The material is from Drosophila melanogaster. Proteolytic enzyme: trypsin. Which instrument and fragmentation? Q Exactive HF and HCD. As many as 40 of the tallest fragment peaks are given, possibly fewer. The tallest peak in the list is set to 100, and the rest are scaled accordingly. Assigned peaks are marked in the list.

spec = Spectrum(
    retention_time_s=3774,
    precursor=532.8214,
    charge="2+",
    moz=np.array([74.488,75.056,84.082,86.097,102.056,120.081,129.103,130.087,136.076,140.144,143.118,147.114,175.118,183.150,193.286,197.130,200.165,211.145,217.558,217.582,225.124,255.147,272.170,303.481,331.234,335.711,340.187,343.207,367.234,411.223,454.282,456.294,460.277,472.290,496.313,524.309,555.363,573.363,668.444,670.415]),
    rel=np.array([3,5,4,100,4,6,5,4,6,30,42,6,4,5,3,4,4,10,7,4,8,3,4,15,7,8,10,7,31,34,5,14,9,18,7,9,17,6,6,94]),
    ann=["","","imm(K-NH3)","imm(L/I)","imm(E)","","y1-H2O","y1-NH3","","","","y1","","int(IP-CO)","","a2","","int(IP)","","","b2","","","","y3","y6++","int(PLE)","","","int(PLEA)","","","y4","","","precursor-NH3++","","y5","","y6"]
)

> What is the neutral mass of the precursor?
M = (m/z − 1.00728) × 2 = 1063.628 Da.

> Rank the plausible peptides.
#1 [Gln->pyro-Glu]-QLGIPLEAIK - 0.99

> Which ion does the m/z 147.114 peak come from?
m/z 147.114, ion y1, the last residue (K), charge 1+.

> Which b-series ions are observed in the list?
b2.

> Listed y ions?
y1, y3, y4, y5 and y6.

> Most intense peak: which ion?
The peak at m/z 86.097 belongs to imm(L/I), i.e. the immonium ion of leucine or isoleucine.